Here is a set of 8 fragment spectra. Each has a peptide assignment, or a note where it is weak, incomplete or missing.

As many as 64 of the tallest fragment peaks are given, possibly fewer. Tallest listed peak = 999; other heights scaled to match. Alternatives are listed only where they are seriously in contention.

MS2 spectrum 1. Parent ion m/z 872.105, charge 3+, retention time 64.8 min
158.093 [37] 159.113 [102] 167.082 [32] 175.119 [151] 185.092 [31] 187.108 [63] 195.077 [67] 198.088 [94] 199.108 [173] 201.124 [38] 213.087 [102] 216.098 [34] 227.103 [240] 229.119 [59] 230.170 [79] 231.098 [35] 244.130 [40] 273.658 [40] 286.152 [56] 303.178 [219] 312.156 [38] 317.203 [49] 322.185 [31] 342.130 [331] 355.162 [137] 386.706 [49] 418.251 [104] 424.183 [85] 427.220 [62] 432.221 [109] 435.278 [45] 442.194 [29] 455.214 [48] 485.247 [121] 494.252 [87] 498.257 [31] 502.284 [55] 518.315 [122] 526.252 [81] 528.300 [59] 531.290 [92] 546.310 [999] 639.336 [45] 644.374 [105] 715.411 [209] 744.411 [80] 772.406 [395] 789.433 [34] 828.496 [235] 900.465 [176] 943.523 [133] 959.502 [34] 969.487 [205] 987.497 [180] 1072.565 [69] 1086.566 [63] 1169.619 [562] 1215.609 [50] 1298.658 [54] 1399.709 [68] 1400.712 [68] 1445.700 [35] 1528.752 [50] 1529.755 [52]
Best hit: [+229.1629]-STQPEQSVETEPEDIALVEQR
Probability correct: 99%
Molecular formula: C107[13C]4H181N28[15N]O43
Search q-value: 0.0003
Protein: Small ribosomal subunit protein uS2m (mRpS2, Q8MSS7)
Measured neutral mass: 2613.293 Da
Peak annotations: 158.093 y1-NH3; 159.113 internal SV-CO; 175.119 y1; 187.108 internal SV; 198.088 internal QS-H2O; 199.108 internal PE-CO; 201.124 internal VE-CO; 213.087 internal ET-H2O; 216.098 internal QS; 227.103 internal PE; 229.119 internal VE; 230.170 cleaved tag; 231.098 internal ET; 286.152 y2-NH3; 303.178 y2; 317.203 b1; 342.130 internal PED; 355.162 internal QPE; 418.251 b2; 432.221 y3; 442.194 internal PEQS; 455.214 internal PEDI; 518.315 a3; 526.252 internal PEDIA; 528.300 b3-H2O; 531.290 y4; 546.310 b3; 639.336 internal PEDIAL; 644.374 y5; 715.411 y6; 744.411 a5; 772.406 b5; 828.496 y7; 900.465 b6; 943.523 y8; 959.502 a7; 969.487 b7-H2O; 987.497 b7; 1072.565 y9; 1086.566 b8; 1169.619 y10; 1215.609 b9; 1298.658 y11; 1399.709 y12; 1400.712 y12 isotope; 1445.700 b11; 1528.752 y13; 1529.755 y13 isotope

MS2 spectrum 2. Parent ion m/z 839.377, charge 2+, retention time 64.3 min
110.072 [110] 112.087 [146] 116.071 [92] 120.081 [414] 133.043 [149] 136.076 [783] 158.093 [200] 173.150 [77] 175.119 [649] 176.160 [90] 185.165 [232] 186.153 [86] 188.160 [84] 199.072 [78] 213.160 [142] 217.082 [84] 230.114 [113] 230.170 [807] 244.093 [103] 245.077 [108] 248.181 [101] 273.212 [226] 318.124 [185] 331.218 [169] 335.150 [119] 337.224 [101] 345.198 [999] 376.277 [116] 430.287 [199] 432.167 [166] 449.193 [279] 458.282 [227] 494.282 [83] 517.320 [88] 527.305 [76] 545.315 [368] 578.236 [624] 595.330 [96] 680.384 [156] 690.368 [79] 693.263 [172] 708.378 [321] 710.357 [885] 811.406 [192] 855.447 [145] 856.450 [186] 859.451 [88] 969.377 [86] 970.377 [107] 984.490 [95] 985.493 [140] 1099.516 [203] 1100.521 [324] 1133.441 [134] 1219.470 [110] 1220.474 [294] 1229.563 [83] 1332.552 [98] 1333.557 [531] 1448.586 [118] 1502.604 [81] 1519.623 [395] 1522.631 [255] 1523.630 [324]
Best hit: [+229.1629]-DISYFEDENC[+57.0215]R at M+1
Probability correct: 99%
Molecular formula: C68[13C]4H106N17[15N]O26S
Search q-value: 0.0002
Protein: Small ribosomal subunit protein uS9m (mRpS9, Q8SXF0)
Measured neutral mass: 1676.739 Da (M+1 peak)
Peak annotations: 112.087 R-NH3 immonium; 120.081 F immonium; 133.043 C(cam) immonium; 136.076 Y immonium; 158.093 y1-NH3; 175.119 y1; 217.082 internal ED-CO; 230.170 cleaved tag; 244.093 internal EN; 245.077 internal ED; 318.124 y2-NH3; 335.150 y2; 345.198 b1; 430.287 a2; 432.167 y3-NH3; 449.193 y3; 458.282 b2; 517.320 a3; 527.305 b3-H2O; 545.315 b3; 578.236 y4; 680.384 a4; 690.368 b4-H2O; 693.263 y5; 708.378 b4; 855.447 b5; 856.450 b5 isotope; 969.377 y7; 970.377 y7 isotope; 984.490 b6; 985.493 b6 isotope; 1099.516 b7; 1100.521 b7 isotope; 1219.470 y9; 1220.474 y9 isotope; 1332.552 y10; 1333.557 y10 isotope

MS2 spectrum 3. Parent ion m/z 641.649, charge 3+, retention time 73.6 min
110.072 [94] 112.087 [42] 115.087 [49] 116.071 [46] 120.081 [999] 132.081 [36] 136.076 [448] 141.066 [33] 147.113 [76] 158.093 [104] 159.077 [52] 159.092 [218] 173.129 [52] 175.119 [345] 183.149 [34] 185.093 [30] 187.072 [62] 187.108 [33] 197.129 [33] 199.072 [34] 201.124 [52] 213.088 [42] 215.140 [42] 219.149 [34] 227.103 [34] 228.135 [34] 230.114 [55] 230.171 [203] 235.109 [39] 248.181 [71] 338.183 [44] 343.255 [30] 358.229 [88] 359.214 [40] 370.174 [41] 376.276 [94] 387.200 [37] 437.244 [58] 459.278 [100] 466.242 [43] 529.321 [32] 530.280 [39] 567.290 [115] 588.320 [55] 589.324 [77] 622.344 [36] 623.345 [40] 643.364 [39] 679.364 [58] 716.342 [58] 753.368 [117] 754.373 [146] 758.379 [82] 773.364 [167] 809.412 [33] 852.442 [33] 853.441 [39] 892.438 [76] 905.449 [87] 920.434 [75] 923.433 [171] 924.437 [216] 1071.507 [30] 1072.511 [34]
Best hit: [+229.1629]-QTYGEDFVWTQYR at M+1
Probability correct: 99%
Molecular formula: C86[13C]4H125N20[15N]O26
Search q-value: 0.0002
Protein: Small ribosomal subunit protein mS40 (mRpS18B, Q9VIN9)
Measured neutral mass: 1921.925 Da (M+1 peak)
Peak annotations: 112.087 R-NH3 immonium; 120.081 F immonium; 136.076 Y immonium; 158.093 y1-NH3; 159.077 internal GE-CO; 159.092 W immonium; 175.119 y1; 187.072 internal GE; 230.114 internal TQ; 230.171 cleaved tag; 338.183 y2; 358.229 b1; 459.278 b2; 466.242 y3; 567.290 y4; 622.344 b3; 623.345 b3 isotope; 679.364 b4; 753.368 y5; 754.373 y5 isotope; 852.442 y6; 853.441 y6 isotope; 923.433 b6; 924.437 b6 isotope

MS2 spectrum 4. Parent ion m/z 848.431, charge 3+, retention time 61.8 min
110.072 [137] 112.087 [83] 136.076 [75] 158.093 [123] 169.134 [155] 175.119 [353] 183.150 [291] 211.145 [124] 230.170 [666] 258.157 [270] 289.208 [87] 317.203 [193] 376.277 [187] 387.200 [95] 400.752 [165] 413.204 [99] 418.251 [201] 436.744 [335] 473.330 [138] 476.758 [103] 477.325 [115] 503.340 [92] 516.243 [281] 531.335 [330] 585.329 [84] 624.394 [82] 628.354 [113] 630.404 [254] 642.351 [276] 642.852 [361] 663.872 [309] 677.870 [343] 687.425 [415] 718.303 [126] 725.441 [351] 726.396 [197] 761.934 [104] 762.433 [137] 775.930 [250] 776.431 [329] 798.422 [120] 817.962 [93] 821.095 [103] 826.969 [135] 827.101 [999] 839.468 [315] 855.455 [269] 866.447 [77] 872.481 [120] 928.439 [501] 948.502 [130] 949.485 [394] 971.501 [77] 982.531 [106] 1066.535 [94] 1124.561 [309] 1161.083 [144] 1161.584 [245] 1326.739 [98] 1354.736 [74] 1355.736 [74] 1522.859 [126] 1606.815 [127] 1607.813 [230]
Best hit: [+229.1629]-SLNGRDPLSNAPVPISDEEM[+15.9949]R at M+1
Probability correct: 80%
Other possibilities: [+229.1629]-SLNGRDPLSNAPVP[+15.9949]ISDEEMR at M+1 (10%)
Protein: Aspartyl-tRNA synthetase, mitochondrial, isoform D (AspRS-m, M9PDL2)
Measured neutral mass: 2542.271 Da (M+1 peak)
Peak annotations, taking the likeliest candidate: 112.087 R-NH3 immonium; 158.093 y1-NH3; 175.119 y1; 230.170 cleaved tag; 258.157 y2-CH4SO; 289.208 a1; 317.203 b1; 387.200 y3-CH4SO; 413.204 internal DPLS; 436.744 b6^2; 476.758 b7-NH3^2; 516.243 y4-CH4SO; 585.329 b9^2; 642.351 b10^2; 642.852 b10^2 isotope; 677.870 b11^2; 718.303 y6-CH4SO; 726.396 b12^2; 775.930 b13^2; 776.431 b13^2 isotope; 855.455 b6-NH3; 872.481 b6; 928.439 y8-CH4SO; 1124.561 y10-CH4SO; 1326.739 a11; 1354.736 b11; 1355.736 b11 isotope; 1606.815 y15-CH4SO; 1607.813 y15-CH4SO isotope

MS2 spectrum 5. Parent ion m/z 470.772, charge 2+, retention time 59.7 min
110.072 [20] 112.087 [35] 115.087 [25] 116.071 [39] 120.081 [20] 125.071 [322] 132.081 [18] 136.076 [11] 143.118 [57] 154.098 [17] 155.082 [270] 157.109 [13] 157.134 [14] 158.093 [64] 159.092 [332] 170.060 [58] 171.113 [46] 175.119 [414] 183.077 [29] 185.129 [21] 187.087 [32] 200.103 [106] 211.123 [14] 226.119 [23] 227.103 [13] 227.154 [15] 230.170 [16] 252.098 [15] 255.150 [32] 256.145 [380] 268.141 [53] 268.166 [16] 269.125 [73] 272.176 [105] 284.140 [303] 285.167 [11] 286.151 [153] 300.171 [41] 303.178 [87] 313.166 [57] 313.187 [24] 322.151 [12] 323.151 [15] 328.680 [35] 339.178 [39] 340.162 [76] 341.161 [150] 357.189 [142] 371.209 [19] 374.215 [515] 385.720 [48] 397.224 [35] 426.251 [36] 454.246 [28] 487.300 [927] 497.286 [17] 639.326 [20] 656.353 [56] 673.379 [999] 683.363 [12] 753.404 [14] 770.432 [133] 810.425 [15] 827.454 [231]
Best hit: LGPWIAQR
Probability correct: 99%
Molecular formula: C44H69N13O10
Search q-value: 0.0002
Protein: Ferrochelatase, mitochondrial (FeCh, Q9V9S8)
Measured neutral mass: 939.529 Da
Peak annotations: 112.087 R-NH3 immonium; 143.118 a2; 155.082 internal GP; 157.109 y1-H2O; 157.134 internal IA-CO; 158.093 y1-NH3; 159.092 W immonium; 171.113 b2; 175.119 y1; 185.129 internal IA; 200.103 internal AQ; 256.145 internal PW-CO; 268.166 b3; 272.176 internal WI-CO; 284.140 internal PW; 285.167 y2-H2O; 286.151 y2-NH3; 300.171 internal WI; 303.178 y2; 313.187 internal IAQ; 328.680 y5-NH3^2; 341.161 internal GPW; 357.189 y3-NH3; 371.209 internal WIA; 374.215 y3; 385.720 y6^2; 397.224 internal PWI; 426.251 a4; 454.246 b4; 487.300 y4; 656.353 y5-NH3; 673.379 y5; 753.404 y6-NH3; 770.432 y6; 810.425 y7-NH3; 827.454 y7

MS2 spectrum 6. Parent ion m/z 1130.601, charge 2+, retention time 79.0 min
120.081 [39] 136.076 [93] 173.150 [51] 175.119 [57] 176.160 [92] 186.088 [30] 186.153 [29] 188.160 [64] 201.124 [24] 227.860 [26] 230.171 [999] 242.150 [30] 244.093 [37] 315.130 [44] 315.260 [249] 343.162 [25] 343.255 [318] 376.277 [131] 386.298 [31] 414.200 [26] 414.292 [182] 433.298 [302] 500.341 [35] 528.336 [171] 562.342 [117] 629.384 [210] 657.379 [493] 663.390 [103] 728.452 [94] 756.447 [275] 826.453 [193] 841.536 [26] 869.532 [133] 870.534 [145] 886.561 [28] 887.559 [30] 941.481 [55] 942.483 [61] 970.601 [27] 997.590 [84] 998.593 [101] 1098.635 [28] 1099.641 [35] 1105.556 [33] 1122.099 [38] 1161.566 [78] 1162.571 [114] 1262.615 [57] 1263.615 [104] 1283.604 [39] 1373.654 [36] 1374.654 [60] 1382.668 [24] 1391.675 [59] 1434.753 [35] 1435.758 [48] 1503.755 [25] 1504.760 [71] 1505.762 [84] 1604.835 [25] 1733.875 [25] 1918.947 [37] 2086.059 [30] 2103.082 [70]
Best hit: [+229.1629]-IANEVLQTGYDYTEGK[+229.1629] at M+1
Probability correct: 99%
Molecular formula: C95[13C]8H161N21[15N]2O33
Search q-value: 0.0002
Protein: ATP synthase subunit gamma, mitochondrial (ATPsyngamma, O01666)
Measured neutral mass: 2259.187 Da (M+1 peak)
Peak annotations: 136.076 Y immonium; 186.088 internal AN; 230.171 cleaved tag; 242.150 internal LQ; 244.093 internal NE; 315.130 internal ANE; 315.260 a1; 343.162 internal NEV; 343.255 b1; 376.277 y1; 386.298 a2; 414.200 internal ANEV; 414.292 b2; 433.298 y2; 500.341 a3; 528.336 b3; 562.342 y3; 629.384 a4; 657.379 b4; 663.390 y4; 728.452 a5; 756.447 b5; 826.453 y5; 841.536 a6; 869.532 b6; 870.534 b6 isotope; 941.481 y6; 942.483 y6 isotope; 997.590 b7; 998.593 b7 isotope; 1098.635 b8; 1099.641 b8 isotope; 1161.566 y8; 1162.571 y8 isotope; 1262.615 y9; 1263.615 y9 isotope; 1373.654 y10-NH3; 1374.654 y10-NH3 isotope; 1503.755 y11; 1504.760 y11 isotope; 1505.762 y11 2nd isotope

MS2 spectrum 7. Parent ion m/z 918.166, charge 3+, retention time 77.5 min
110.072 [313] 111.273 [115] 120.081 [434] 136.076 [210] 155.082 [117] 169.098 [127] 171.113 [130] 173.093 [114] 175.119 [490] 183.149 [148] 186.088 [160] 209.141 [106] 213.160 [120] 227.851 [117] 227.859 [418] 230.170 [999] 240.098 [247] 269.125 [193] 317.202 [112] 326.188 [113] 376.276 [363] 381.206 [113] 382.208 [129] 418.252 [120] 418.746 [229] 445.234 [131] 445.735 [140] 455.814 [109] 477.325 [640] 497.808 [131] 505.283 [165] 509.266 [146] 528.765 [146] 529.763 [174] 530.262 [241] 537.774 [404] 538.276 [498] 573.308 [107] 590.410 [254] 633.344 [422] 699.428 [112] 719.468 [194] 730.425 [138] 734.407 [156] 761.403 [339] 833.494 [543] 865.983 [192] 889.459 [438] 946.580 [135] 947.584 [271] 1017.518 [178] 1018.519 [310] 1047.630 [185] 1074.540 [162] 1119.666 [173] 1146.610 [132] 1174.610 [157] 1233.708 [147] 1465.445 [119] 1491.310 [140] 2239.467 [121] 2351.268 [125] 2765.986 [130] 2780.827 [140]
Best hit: [+229.1629]-STSQQQQGVSSAVNATIDQLTK[+229.1629] at M+3
Probability correct: 98%
Molecular formula: C109[13C]8H199N31[15N]2O42
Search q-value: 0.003
Protein: Protein lingerer (lig, Q86S05)
Measured neutral mass: 2751.476 Da (M+3 peak)
Peak annotations: 230.170 cleaved tag; 317.202 b1; 376.276 y1; 418.252 b2; 477.325 y2; 505.283 b3; 590.410 y3; 633.344 b4; 761.403 b5; 833.494 y5; 889.459 b6; 946.580 y6; 947.584 y6 isotope; 1017.518 b7; 1018.519 b7 isotope; 1047.630 y7; 1074.540 b8

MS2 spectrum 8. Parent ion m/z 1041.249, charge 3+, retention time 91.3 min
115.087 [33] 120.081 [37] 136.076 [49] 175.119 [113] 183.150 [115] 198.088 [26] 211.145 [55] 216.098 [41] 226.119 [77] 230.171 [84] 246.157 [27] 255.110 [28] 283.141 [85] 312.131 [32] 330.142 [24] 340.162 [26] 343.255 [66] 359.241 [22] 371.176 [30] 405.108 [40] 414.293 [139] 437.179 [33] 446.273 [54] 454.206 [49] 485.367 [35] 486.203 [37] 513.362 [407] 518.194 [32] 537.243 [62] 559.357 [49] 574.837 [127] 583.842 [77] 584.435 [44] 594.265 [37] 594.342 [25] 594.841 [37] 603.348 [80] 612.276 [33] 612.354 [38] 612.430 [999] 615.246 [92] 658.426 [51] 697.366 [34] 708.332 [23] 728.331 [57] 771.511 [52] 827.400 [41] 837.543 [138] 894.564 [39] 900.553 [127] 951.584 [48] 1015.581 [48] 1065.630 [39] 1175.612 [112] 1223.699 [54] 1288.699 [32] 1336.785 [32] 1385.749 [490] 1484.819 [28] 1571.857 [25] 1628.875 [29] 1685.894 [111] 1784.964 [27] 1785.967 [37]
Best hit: [+229.1629]-LAVVPQGGNTGLVGGSVPIC[+57.0215]DEIVLSLAR at M+1
Probability correct: 99%
Molecular formula: C134[13C]4H235N36[15N]O42S
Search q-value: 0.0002
Measured neutral mass: 3120.725 Da (M+1 peak)
Peak annotations: 175.119 y1; 183.150 internal PI-CO; 198.088 internal NT-H2O; 211.145 internal PI; 216.098 internal NT; 226.119 internal PQ; 230.171 cleaved tag; 246.157 y2; 283.141 internal PQG; 330.142 internal GGNT; 340.162 internal PQGG; 343.255 b1; 359.241 y3; 371.176 internal PIC[+57.0215]; 405.108 internal C[+57.0215]DE; 414.293 b2; 446.273 y4; 454.206 internal PQGGN; 485.367 a3; 486.203 internal PIC[+57.0215]D; 513.362 b3; 518.194 internal IC[+57.0215]DE; 559.357 y5; 584.435 a4; 612.430 b4; 615.246 internal PIC[+57.0215]DE; 658.426 y6; 728.331 internal PIC[+57.0215]DEI; 771.511 y7; 837.543 b6; 894.564 b7; 900.553 y8; 951.584 b8; 1015.581 y9; 1065.630 b9; 1175.612 y10; 1223.699 b11; 1288.699 y11; 1336.785 b12; 1385.749 y12; 1484.819 y13; 1571.857 y14; 1628.875 y15; 1685.894 y16; 1784.964 y17; 1785.967 y17 isotope

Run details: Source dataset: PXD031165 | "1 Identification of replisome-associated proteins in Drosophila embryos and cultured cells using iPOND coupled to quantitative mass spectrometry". The sample comes from Drosophila melanogaster. iPOND (isolation of proteins on nascent DNA) coupled to TMT quantitative proteomics was used to identify replication fork-associated proteins in post-MZT Drosophila embryos and cultured S2 cells. EdU pulse-labelled samples were compared with thymidine chase controls across biological replicates multiplexed in one TMT experiment per system. Sample details: extract: iPOND streptavidin pull-down of EdU-labelled nascent chromatin; multiplexed conditions: EdU pulse and thymidine chase replicates. Protease used: trypsin. The fragments were produced by HCD.